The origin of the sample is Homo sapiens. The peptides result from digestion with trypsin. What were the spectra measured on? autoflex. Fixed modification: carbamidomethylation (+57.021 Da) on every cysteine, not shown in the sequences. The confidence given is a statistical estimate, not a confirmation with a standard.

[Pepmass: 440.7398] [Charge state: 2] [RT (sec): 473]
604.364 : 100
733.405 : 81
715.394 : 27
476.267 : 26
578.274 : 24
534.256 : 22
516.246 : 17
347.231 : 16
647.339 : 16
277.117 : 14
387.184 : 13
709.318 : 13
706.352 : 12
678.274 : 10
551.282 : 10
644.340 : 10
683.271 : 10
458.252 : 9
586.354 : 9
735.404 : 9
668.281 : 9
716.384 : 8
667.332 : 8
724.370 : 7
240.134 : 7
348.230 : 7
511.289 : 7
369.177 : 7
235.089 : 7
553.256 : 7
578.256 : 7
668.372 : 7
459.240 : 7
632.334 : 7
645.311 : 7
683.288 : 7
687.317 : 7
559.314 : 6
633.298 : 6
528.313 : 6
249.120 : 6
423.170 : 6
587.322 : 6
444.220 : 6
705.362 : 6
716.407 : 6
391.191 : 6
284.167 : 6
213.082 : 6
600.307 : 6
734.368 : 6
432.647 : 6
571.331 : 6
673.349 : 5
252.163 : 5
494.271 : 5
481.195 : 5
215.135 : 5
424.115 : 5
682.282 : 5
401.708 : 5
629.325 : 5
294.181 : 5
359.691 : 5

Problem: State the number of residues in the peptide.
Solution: The peptide has 7 residues.

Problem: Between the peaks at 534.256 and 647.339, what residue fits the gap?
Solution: The interval measures 113.083 and matches leucine or isoleucine (L/I), residue mass 113.084.

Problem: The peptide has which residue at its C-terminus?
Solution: The residue is lysine (K).

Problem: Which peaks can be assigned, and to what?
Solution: 347.23 (y_3) | 476.27 (y_4) | 604.36 (y_5) | 733.41 (y_6) | 277.12 (b_2) | 534.26 (b_4) | 647.34 (b_5) | 734.37 (b_6) | 458.25 (y_4-18) | 459.24 (y_4-17) | 586.35 (y_5-18) | 715.39 (y_6-18) | 716.38 (y_6-17) | 516.25 (b_4-18) | 629.33 (b_5-18) | 249.12 (a_2) | 369.18 (int EKE-18) | 387.18 (int EKE)

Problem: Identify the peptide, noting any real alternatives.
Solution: {"FEKELSK": "99%"}

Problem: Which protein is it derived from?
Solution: Olfactomedin-4 (OLFM4, Q6UX06), residues 113 to 119.

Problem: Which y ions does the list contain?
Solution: y3, y4, y5 and y6.